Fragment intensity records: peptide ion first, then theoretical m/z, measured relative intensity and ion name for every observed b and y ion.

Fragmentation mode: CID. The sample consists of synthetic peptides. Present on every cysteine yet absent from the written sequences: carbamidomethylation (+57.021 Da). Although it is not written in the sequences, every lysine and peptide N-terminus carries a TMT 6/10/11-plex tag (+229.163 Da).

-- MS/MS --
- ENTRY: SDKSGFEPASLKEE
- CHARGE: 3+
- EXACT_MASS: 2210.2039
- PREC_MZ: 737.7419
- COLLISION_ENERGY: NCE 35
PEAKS
1422.7314   1 (y11)
1335.6993   2 (y10)
1278.6779   1 (y9)
1209.6516   10 (b7)
1131.6095   4 (y8)
1080.6090   3 (b6)
1002.5669   54 (y7)
948.0118   5 (y13 2+)
933.5406   1 (b5)
905.5141   6 (y6)
890.4983   40 (y12 2+)
876.5191   2 (b4)
834.4770   17 (y5)
789.4871   5 (b3)
747.4450   5 (y4)
689.3744   48 (b9 2+)
653.8558   9 (b8 2+)
639.8426   2 (y9 2+)
634.3609   11 (y3)
605.3294   100 (b7 2+)
540.8081   16 (b6 2+)
501.7871   3 (y7 2+)
467.2739   9 (b5 2+)
453.2607   2 (y6 2+)
438.7632   3 (b4 2+)
432.2292   15 (b2)
395.2472   3 (b3 2+)
317.2022   2 (b1)

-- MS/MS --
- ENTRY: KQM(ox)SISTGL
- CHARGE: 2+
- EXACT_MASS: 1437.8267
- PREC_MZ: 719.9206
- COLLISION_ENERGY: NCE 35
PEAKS
654.3733   100 (b8 2+)
625.8625   80 (b7 2+)
575.3387   60 (b6 2+)
531.8228   80 (b5 2+)
475.2807   20 (b4 2+)

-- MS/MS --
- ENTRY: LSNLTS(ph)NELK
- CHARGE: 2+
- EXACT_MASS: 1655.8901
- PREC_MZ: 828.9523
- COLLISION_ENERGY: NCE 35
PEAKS
1314.6504   1 (y9)
1281.6289   4 (b9)
1168.5448   2 (b8)
1113.5754   1 (y7)
899.4437   2 (y5)
758.4610   100 (b5)
732.4453   14 (y4)
657.4133   6 (b4)
618.4024   2 (y3)
544.3292   7 (b3)
489.3598   7 (y2)
430.2863   2 (b2)
376.2757   15 (y1)
343.2543   5 (b1)